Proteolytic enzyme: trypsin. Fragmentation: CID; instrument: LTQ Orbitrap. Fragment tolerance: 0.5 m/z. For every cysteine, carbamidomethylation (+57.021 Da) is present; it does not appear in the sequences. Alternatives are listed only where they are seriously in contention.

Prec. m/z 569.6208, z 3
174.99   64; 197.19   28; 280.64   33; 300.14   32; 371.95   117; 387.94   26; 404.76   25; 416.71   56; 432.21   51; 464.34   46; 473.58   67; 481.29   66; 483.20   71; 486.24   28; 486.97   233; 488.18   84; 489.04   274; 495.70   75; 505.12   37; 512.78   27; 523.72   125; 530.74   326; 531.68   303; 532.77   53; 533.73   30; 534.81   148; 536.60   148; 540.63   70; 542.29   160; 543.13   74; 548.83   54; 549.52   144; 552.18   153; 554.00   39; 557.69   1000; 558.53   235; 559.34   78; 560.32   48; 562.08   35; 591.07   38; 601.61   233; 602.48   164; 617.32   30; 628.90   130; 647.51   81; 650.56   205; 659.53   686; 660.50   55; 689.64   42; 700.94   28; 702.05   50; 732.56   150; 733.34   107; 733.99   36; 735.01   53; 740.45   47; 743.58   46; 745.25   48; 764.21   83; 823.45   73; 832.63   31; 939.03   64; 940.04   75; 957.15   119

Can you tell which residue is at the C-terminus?
Arginine [R].

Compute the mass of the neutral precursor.
1705.841 Da, calculated as (m/z − 1.00728) × 3.

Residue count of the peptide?
A total of 16 residues.

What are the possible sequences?
EIM[+15.9949]DAANNSGASVKKR
P(correct): 0.99

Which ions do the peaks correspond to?
659.53  y13++
530.74  y10++
489.04  y14+++
601.61  y12++
650.56  y13-H2O++
647.51  b6
174.99  y1
416.71  y8++
505.12  b4
832.63  y8
617.32  y5

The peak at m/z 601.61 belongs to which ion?
It is y12++ at m/z 601.61: the last 12 residues (AANNSGASVKKR), charge 2+.

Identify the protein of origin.
Small ribosomal subunit protein uS7 (rpsG, A0A2T5IPA7), residues 123 to 138.

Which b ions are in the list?
b4 and b6.